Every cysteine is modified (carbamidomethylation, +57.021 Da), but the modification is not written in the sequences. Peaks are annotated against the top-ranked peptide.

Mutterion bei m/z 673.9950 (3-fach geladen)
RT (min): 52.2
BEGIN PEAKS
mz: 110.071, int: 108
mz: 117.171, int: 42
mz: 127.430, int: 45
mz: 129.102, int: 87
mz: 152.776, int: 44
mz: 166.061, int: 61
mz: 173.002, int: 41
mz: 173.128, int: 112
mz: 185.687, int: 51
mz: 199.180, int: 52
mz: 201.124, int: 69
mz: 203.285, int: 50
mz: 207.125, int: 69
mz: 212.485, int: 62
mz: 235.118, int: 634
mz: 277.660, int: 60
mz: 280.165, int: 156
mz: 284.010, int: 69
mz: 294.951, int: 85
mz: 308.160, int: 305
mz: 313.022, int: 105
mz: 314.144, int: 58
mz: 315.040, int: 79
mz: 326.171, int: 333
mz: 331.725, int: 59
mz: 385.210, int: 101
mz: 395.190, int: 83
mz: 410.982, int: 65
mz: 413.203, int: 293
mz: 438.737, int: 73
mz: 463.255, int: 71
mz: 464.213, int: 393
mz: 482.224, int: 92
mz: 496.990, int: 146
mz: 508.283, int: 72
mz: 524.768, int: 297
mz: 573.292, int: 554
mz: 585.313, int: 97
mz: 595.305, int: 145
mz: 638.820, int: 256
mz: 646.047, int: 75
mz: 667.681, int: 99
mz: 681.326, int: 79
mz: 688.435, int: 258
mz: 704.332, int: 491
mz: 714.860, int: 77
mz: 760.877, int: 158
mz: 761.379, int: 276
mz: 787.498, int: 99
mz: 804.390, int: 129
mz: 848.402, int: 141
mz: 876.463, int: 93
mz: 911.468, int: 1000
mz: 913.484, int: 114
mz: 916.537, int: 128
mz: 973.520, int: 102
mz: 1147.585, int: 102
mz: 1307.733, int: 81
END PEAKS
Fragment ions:
- y5, 585.313
- y9, 911.468
- y10^2 +H, 524.768
- y11^2 +P, 573.292
- y12^2 +M, 638.820
- y13^2 +M, 704.332
- y14^2 +I, 760.877
- y15^2 +S, 804.390
- b3 +[Gln->pyro-Glu]-QTL, 326.171
- b4 +S, 413.203
- y1-H2O, 129.102
- b3-H2O, 308.160
- b4-H2O, 395.190
- b5-H2O, 482.224
- b6-H2O, 595.305
- a4, 385.210
- int(LS-CO), 173.128
- int(LS), 201.124
- int(PH-CO), 207.125
- int(PH), 235.118
- immonium H, 110.071
- y14^2 13C, 761.379
Best hit: [Gln->pyro-Glu]-QTLSSIMMPHPASAPFGHK (0.99)
Modifications: cyclisation to pyroglutamate on the N-terminus
Elemental formula: C90H138N24O25S2
Precursor error: -3.7 ppm
Explained intensity: 63%
Cleavages seen: 9 of 18
Taxon: Homo sapiens
Observed mass: 2018.963 Da

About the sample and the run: organism=Homo sapiens. The sample was digested using trypsin. The spectra were recorded with HCD fragmentation.